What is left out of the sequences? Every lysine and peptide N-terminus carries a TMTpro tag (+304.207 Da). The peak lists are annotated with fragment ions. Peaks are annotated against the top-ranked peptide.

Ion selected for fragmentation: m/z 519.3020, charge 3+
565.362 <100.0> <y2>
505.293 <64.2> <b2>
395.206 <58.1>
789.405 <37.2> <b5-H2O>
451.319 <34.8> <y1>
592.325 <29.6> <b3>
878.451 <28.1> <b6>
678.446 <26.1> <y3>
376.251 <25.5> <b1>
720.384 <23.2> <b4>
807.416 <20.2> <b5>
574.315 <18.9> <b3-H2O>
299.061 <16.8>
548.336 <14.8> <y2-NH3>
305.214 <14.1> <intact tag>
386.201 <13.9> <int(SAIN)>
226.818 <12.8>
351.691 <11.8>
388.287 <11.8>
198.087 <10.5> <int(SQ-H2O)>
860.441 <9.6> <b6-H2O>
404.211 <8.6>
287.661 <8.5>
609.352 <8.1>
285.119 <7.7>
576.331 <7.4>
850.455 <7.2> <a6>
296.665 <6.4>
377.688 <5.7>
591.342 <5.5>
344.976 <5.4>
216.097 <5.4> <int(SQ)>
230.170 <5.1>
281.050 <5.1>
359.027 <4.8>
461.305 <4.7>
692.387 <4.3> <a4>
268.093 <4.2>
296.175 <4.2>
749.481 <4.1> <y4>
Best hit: AESQSAINK
Conf.: 0.99
PTMs: only the fixed ones; Neutral mass: 1554.884 Da; Residues whose order the peaks leave open: none

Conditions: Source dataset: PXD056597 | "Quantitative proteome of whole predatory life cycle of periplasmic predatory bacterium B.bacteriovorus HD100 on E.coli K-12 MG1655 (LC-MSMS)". Sample species: Bdellovibrio bacteriovorus HD100. Experimental condition: strain: HD100 and K-12 MG1655; material: cell pellet; genotype: wild type; medium: Ca/HEPES buffer. Protease: trypsin. The measurements were made on Orbitrap Fusion Lumos.